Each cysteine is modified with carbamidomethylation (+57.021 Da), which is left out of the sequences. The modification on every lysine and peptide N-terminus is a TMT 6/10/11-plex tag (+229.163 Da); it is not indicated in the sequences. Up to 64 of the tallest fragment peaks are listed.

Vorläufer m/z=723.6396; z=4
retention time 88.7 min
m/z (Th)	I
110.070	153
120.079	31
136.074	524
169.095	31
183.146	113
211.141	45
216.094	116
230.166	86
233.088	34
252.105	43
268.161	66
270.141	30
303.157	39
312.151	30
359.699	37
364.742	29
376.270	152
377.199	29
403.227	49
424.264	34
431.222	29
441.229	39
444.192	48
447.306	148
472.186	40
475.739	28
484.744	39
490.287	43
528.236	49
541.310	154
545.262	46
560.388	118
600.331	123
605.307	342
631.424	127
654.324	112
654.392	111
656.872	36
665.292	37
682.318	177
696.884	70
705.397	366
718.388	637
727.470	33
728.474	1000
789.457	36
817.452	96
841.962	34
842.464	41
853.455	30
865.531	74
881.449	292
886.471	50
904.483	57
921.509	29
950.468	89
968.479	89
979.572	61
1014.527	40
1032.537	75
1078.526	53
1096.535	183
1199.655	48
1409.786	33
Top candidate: M(+15.99)LDLYSQISSVPIGYNHPALAK, 0.99
PTMs: oxidation on M1; Calculated mass: 2890.5668 Da; Precursor error: -13.0 ppm; Intensity explained: 88%; Bonds covered: 18 of 21; Source protein: 4-aminobutyrate aminotransferase, mitochondrial (Abat, P61922); Protein positions: 93-114; Protein's organism: Mus musculus; Stretches of unproven order: S9-V11, G14-Y15
What each peak is: Imm-H 110.070 | Imm-Y 136.074 | internal-PA 169.095 | internal-PI-CO 183.146 | internal-PI 211.141 | internal-SQ 216.094 | whole tag 230.166 | internal-NH 252.105 | internal-PIG 268.161 | y5 2+ 364.742 | y1 376.270 | b1 377.199 | internal-PIGY 431.222 | y2 447.306 | internal-GYNH 472.186 | b2 490.287 | b3-CH4SO 541.310 | internal-PIGYN 545.262 | y3 560.388 | y9 2+ 600.331 | b3 605.307 | y4 631.424 | b4-CH4SO 654.392 | y10 2+ 656.872 | internal-PIGYNH 682.318 | y11-NH3 2+ 696.884 | y11 2+ 705.397 | b4 718.388 | y5 728.474 | b5-CH4SO 817.452 | y14 2+ 841.962 | y14 2+ isotope 842.464 | a5 853.455 | y6 865.531 | b5 881.449 | b6-CH4SO 904.483 | b6-H2O 950.468 | b6 968.479 | y7 979.572 | b7-CH4SO 1032.537 | b7-H2O 1078.526 | b7 1096.535 | y9 1199.655 | y11 1409.786

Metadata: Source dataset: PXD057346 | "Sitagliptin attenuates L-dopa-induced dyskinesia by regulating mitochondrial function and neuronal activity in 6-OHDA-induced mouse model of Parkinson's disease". Organism of origin: Mus musculus. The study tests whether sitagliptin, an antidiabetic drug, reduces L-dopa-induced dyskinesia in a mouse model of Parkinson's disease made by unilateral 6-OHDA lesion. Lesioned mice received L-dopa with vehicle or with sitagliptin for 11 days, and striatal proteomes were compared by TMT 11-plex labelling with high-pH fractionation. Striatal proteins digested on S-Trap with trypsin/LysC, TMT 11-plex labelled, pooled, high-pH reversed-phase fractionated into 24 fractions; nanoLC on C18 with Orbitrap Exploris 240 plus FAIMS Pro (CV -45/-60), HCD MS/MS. The sample: run type: fraction series; material: striatum; mixed conditions: vehicle + L-dopa and sitagliptin + L-dopa; fraction: fraction 07. Proteolytic enzyme: trypsin. The fragmentation method was HCD, and the measurements were made on Orbitrap Exploris 240.